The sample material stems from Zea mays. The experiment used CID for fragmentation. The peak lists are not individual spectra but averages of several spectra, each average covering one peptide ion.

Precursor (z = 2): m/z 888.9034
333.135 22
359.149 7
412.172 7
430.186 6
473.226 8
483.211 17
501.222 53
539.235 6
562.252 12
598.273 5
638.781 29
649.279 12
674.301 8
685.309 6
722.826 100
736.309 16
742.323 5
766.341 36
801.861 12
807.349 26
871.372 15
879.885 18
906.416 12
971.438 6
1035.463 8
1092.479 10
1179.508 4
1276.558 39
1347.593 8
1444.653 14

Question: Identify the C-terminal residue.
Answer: It is arginine (R).

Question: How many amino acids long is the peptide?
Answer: Its length is 19 residues.

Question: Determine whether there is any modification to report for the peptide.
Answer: No.

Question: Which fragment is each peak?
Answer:
y15^2+ 722.826
b6 501.222
y13 1276.558
y16^2+ 766.341
y13^2+ 638.781
y8 807.349
b4 333.135
p-H2O^2+ 879.885
b6-H2O 483.211
y7 736.309
b10 871.372
y15 1444.653
y9 906.416
y17^2+ 801.861
y6 649.279
y5 562.252
y11 1092.479
y10 1035.463
y14 1347.593
a6 473.226
y14^2+ 674.301
b5-H2O 412.172
b8 685.309
internal-PAPSGE 539.235
b5 430.186
b9 742.323
b7 598.273
y12 1179.508

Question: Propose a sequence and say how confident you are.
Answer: SSASPAPSGEVASSSQDGR (confident)